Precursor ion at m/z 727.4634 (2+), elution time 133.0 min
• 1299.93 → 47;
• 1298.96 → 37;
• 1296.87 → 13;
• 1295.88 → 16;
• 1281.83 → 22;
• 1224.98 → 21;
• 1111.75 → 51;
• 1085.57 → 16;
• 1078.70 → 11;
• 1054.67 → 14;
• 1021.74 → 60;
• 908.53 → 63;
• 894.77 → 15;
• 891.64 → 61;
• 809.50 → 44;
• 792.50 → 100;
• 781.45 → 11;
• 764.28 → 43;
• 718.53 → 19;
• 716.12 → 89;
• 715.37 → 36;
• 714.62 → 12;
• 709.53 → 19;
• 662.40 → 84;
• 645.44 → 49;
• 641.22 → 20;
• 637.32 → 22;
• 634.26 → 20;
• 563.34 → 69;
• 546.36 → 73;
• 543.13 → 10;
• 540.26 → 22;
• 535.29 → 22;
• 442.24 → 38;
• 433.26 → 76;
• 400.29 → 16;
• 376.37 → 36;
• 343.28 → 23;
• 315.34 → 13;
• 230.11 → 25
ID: [TMT6plex]-LGYVFVIGK[TMT6plex]
Reliability: 99%
Other candidates: none
PTMs: a TMT 6/10/11-plex tag on the N-terminus and a TMT 6/10/11-plex tag on K9
Molecular formula: C66[13C]8H118N12[15N]2O15
Monoisotopic mass: 1452.9110 Da
Share of listed intensity explained: 62%
Backbone bonds with an ion: 8 of 8
From protein: 40S ribosomal protein S4 (PAPYR_1724, A0ABQ8UVP0)
Position in protein: 222-230
Taxon: Paratrimastix pyriformis
Measured neutral mass: 1452.912 Da
Fragment matches: y5 792.50, b4 662.40, y2 433.26, y3 546.36, b3 563.34, b6 908.53, y6 891.64, b7 1021.74, y8 1111.75, y4 645.44, b5 809.50, y1 376.37, b1 343.28, a3 535.29, p-H2O^2 718.53, b2 400.29, y7 1054.67, a1 315.34, b8 1078.70, a5 781.45

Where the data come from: The sample originates from Paratrimastix pyriformis. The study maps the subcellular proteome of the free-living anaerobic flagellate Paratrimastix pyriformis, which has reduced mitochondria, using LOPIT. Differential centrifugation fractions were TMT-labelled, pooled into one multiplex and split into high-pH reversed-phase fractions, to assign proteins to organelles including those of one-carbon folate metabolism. The sample: material: cells; tmt channels: differential centrifugation subcellular fractions (LOPIT). Protease: trypsin. The peptide ions were fragmented by CID; the mass spectrometer was Orbitrap Fusion. The fragment scans are low resolution (about ±0.5 m/z).